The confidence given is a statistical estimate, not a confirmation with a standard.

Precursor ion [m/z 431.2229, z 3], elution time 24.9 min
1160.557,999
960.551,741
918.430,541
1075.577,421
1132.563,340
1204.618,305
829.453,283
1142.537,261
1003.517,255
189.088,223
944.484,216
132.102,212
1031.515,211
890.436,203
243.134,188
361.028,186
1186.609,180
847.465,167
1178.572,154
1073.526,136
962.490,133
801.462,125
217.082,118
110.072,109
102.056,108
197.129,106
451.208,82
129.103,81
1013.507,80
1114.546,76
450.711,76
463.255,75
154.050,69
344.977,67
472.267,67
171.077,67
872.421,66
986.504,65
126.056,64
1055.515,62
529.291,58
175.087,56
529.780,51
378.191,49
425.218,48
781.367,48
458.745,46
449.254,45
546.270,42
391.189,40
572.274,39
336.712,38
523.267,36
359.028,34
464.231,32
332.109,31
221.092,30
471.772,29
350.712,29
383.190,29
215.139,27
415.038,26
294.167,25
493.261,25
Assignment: SEDHRRHIEI
Chance of being right: 0.99
Modified residues: none; Monoisotopic mass: 1290.6429 Da; Matched intensity: 69%; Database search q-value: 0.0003; Protein: Angiomotin-like protein 1 (AMOTL1, Q8IY63); Residues: 571-580; Precursor neutral mass: 1290.647 Da
Annotated peaks: 102.056 [Imm-E], 110.072 [Imm-H], 132.102 [y1], 189.088 [a2], 217.082 [b2], 243.134 [y2-H2O], 294.167 [internal-HR], 332.109 [b3], 391.189 [b6 2+], 425.218 [precursor-H2O 3+], 450.711 [b7-H2O 2+], 451.208 [b7-NH3 2+], 471.772 [y7-H2O 2+], 472.267 [y7-NH3 2+], 529.291 [y8-H2O 2+], 529.780 [y8-NH3 2+], 572.274 [b9-NH3 2+], 781.367 [b6], 890.436 [a7], 918.430 [b7], 960.551 [y7], 1003.517 [a8], 1013.507 [b8-H2O], 1031.515 [b8], 1075.577 [y8], 1132.563 [a9], 1142.537 [b9-H2O], 1160.557 [b9], 1186.609 [y9-H2O], 1204.618 [y9]

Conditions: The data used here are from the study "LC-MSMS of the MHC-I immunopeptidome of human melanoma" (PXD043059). The sample comes from Homo sapiens. Conditions of this sample: extract: MHC class I immunoprecipitated peptides. Which protease was used? None; the peptides were measured undigested. The measurements were made on orbitrap.